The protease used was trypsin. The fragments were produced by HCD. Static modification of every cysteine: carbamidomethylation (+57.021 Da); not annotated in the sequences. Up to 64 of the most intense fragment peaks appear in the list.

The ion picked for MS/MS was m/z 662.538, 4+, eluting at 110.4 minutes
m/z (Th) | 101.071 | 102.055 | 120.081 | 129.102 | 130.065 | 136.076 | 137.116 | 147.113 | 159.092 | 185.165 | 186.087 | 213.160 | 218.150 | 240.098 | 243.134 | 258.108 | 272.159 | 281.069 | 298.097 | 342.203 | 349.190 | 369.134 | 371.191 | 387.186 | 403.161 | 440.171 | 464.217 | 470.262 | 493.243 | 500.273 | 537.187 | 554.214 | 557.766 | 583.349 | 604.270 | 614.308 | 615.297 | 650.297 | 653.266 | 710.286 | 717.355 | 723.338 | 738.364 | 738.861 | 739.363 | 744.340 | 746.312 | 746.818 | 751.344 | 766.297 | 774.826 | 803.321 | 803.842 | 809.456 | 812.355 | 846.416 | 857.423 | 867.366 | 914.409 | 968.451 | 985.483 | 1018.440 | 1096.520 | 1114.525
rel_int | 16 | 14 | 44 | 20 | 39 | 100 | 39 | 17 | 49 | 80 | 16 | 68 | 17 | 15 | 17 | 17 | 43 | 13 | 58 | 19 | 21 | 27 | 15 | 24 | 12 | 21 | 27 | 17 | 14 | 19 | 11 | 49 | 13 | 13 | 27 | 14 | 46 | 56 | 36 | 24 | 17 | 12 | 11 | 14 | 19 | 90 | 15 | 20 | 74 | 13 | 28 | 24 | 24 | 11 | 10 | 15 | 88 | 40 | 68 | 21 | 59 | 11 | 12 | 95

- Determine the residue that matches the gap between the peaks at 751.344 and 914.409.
  Observed difference: 163.065. Matching residue: tyrosine (Y). Residue mass: 163.063.

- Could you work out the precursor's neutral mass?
  Result 2646.123 Da; calc: (m/z − 1.00728) × 4.

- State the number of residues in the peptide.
  The peptide is 22 residues long.

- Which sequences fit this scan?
  CHAANPN(deam)GRYYWGGQYTWDMAK
Conf.: high

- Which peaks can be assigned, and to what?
  147.113  y1
218.150  y2
349.190  y3
464.217  y4
650.297  y5
751.344  y6
914.409  y7
298.097  b2
369.134  b3
440.171  b4
554.214  b5
766.297  b7
746.312  b12 2+
774.826  b13 2+
867.366  b15 2+
129.102  y1-H2O
537.187  b5-NH3
403.161  internal TWD
101.071  Imm-Q
136.076  Imm-Y
159.092  Imm-W
746.818  b12 2+ isotope